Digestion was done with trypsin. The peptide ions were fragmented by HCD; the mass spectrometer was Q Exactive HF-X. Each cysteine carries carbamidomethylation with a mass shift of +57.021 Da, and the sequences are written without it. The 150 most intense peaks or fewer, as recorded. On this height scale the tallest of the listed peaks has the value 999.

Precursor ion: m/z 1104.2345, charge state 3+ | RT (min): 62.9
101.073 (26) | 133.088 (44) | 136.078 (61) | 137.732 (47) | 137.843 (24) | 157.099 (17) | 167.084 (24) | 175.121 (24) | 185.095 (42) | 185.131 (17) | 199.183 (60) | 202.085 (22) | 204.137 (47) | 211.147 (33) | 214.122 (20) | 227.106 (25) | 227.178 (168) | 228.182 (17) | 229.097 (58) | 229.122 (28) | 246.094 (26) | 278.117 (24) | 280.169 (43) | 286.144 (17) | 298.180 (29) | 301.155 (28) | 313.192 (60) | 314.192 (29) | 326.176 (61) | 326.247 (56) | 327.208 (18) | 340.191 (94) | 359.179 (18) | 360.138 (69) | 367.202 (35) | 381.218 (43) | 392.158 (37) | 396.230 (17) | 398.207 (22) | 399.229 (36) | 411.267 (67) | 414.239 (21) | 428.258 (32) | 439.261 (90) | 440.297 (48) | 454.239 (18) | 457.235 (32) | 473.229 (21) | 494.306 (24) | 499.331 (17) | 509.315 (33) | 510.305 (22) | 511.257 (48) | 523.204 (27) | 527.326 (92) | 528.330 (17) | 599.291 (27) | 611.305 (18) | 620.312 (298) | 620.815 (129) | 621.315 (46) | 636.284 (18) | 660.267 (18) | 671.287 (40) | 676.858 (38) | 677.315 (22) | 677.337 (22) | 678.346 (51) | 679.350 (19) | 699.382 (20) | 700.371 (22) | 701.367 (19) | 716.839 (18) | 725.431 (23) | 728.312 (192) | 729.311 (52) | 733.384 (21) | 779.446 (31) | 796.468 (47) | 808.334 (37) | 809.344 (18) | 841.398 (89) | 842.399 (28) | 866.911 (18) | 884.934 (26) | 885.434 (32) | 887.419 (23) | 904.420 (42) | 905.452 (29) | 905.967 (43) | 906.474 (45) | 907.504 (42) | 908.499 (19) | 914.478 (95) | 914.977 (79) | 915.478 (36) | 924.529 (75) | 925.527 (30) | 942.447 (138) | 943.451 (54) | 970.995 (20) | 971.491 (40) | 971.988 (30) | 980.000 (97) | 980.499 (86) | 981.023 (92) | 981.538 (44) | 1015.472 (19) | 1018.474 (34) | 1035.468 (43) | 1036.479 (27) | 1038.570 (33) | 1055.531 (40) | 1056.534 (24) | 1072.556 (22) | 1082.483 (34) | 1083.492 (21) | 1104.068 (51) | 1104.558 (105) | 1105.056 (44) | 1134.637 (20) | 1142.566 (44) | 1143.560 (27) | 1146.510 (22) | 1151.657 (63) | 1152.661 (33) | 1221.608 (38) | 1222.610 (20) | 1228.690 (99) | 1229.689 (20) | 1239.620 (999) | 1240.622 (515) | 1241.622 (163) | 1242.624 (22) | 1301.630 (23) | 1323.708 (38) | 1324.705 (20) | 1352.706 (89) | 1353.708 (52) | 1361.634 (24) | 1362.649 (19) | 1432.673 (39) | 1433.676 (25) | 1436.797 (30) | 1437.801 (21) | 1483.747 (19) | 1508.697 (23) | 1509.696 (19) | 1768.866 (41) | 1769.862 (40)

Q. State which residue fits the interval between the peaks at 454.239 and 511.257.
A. gap=57.018; residue=glycine (G); residue mass=57.021

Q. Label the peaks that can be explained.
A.
  204.137 y2 +GK
  367.202 y3 +Y
  454.239 y4 +S
  511.257 y5 +G
  671.287 y6 +C
  728.312 y7 +G
  841.398 y8 +L
  942.447 y9 +T
  1055.531 y10 +L
  1142.566 y11 +S
  1239.620 y12 +P
  620.312 y12^2
  1352.706 y13 +I
  676.858 y13^2
  1483.747 y14 +M
  227.178 b2 +IL
  326.247 b3 +V
  440.297 b4 +N
  527.326 b5 +S
  725.431 b7 +PT
  796.468 b8 +A
  924.529 b9 +Q
  1038.570 b11 +GG
  1151.657 b12 +I
  1323.708 b14 +GD
  1436.797 b15 +L
  1221.608 y12-H2O
  611.305 y12-H2O^2
  509.315 b5-H2O
  779.446 b8-NH3
  907.504 b9-NH3
  1134.637 b12-NH3
  199.183 a2
  499.331 a5
  157.099 internal SP-CO
  167.084 internal SP-H2O
  185.095 internal SP
  202.085 internal NS
  211.147 internal IP
  214.122 internal VN
  229.097 internal NN
  229.122 internal DL
  246.094 internal NM
  278.117 internal YN
  280.169 internal IPS-H2O
  286.144 internal SPT
  298.180 internal IPS
  301.155 internal VNS
  327.208 internal LVN
  359.179 internal NMI
  360.138 internal NNM
  398.207 internal VNSP
  399.229 internal IGDL
  411.267 internal IPSL
  414.239 internal LVNS
  523.204 internal YNNM
  101.073 imm. Q
  136.078 imm. Y
  228.182 b2 isotope
  528.330 b5 isotope
  620.815 y12^2 isotope
  621.315 y12^2 2nd isotope
  729.311 y7 isotope
  842.399 y8 isotope
  908.499 b9-NH3 isotope
  925.527 b9 isotope
  943.451 y9 isotope
  1056.534 y10 isotope
  1143.560 y11 isotope
  1152.661 b12 isotope
  1222.610 y12-H2O isotope
  1240.622 y12 isotope
  1241.622 y12 2nd isotope
  1242.624 y12 3rd isotope
  1324.705 b14 isotope
  1353.708 y13 isotope
  1437.801 b15 isotope

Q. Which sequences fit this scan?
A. ILVNSPTAQGGIGDLYNNMIPSLTLGCGSYGK (secure)

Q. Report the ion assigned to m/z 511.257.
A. For m/z 511.257, the assignment is y5: the last 5 residues (GSYGK), charge 1+.

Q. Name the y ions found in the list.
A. y2, y3, y4, y5, y6, y7, y8, y9, y10, y11, y12, y13 and y14.